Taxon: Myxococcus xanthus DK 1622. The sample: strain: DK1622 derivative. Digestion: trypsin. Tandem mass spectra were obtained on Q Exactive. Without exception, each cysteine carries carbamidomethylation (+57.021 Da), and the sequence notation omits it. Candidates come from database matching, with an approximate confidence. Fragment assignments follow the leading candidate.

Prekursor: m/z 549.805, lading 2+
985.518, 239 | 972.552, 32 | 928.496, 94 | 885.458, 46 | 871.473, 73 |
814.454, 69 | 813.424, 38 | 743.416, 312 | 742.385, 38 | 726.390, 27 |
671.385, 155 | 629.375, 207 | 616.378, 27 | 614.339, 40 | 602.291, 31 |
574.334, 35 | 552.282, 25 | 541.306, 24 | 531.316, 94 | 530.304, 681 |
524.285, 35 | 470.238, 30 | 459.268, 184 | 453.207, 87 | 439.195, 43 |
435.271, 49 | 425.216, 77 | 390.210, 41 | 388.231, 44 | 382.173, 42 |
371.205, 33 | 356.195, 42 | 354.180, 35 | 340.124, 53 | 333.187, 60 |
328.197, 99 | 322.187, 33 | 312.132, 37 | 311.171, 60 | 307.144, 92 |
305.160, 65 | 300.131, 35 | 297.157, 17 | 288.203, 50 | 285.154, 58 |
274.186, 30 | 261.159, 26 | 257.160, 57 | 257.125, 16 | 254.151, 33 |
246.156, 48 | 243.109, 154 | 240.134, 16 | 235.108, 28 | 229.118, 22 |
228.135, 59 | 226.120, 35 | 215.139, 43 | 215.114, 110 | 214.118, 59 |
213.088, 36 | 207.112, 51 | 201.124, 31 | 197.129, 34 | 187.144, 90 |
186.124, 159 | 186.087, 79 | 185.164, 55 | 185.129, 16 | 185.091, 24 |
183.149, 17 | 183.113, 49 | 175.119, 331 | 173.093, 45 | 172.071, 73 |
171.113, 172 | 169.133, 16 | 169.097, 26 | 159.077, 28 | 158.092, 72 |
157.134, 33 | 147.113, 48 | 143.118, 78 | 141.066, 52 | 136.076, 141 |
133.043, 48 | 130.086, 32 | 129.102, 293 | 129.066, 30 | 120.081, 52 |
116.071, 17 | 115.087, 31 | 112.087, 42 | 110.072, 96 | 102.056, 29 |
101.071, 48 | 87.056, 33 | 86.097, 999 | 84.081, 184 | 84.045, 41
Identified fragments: immonium L/I 86.10 | immonium N 87.06 | internal-GA-CO 101.07 | immonium R-NH3 112.09 | internal-GA 129.07 | a2 143.12 | y1-NH3 158.09 | b2 171.11 | internal-GGG 172.07 | y1 175.12 | internal-AN 186.09 | internal-NV-CO 186.12 | internal-NV 214.12 | b3 228.14 | internal-GAN 243.11 | internal-AAN 257.13 | y2-NH3 257.16 | y2 274.19 | b4 285.15 | internal-GGAN 300.13 | a5 328.20 | b5 356.20 | y3-NH3 371.21 | y3 388.23 | b6-NH3 453.21 | y4 459.27 | b6 470.24 | y5 530.30 | b7-NH3 552.28 | y6 629.38 | y7-NH3 726.39 | y7 743.42 | y8 814.45 | y9 871.47 | y10 928.50 | y11 985.52
Possible sequences: {"LGGGANVAANVR": "99%"}
Chemical formula: C45H79N17O15 | Calculated mass: 1097.5942 Da | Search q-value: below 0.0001 | Source protein: D-beta-D-heptose 7-phosphate kinase (MXAN_4710, Q1D3A1) | Position in protein: 53-64 | Organism: Myxococcus xanthus